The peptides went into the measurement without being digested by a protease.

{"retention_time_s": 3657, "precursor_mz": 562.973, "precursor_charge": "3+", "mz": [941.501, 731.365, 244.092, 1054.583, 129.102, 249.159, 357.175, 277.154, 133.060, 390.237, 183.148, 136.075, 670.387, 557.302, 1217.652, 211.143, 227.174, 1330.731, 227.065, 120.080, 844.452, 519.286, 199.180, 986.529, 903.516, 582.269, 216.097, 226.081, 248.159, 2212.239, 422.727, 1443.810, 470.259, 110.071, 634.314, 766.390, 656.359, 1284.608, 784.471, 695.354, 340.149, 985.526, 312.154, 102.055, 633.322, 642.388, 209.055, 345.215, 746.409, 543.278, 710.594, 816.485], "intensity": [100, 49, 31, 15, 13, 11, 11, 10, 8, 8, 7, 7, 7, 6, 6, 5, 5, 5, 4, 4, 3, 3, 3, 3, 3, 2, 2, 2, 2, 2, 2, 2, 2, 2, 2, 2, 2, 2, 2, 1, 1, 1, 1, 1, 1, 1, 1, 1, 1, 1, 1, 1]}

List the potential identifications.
{"DQLIYIPLPDEKSR": 0.99}

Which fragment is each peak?
102.055 imm(E) | 136.075 imm(Y) | 183.148 int. IP-CO | 199.180 int. LI-CO | 211.143 int. IP | 216.097 a2 | 226.081 b2-H2O | 227.065 b2-NH3 | 227.174 int. LI | 244.092 b2 | 249.159 int. IY-CO | 277.154 int. IY | 340.149 b3-NH3 | 357.175 b3 | 390.237 int. LIY | 422.727 y7 2+ | 470.259 b4 | 519.286 y4 | 557.302 precursor-NH3 3+ | 633.322 b5 | 634.314 y5 | 731.365 y6 | 746.409 b6 | 844.452 y7 | 941.501 y8 | 1054.583 y9 | 1217.652 y10 | 1330.731 y11 | 1443.810 y12

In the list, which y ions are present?
y4, y5, y6, y7, y8, y9, y10, y11 and y12.

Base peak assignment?
The peak at m/z 941.501 comes from y8, that is, the last 8 residues (PLPDEKSR), charge 1+.

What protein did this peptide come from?
Transitional endoplasmic reticulum ATPase (VCP, Q3ZBT1), residues 640 to 653.